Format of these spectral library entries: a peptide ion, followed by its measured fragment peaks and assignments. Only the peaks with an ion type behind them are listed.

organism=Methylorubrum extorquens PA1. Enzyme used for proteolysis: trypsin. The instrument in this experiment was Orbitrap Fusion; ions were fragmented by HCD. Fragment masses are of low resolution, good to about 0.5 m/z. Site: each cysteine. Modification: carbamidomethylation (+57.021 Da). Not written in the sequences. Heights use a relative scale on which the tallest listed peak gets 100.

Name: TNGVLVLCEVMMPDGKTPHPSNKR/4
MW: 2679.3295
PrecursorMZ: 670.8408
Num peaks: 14
157.18 14 y1-H2O
175.17 18 y1
216.15 16 b2
273.08 13 b3
485.34 14 b5
584.33 14 b6
601.41 20 y5
662.29 72 y17 3+
667.70 100 y12 2+
733.23 75 y13 2+
770.66 42 y20 3+
798.61 72 y14 2+
992.83 23 y17 2+
1049.39 16 y18 2+
Certainty: very high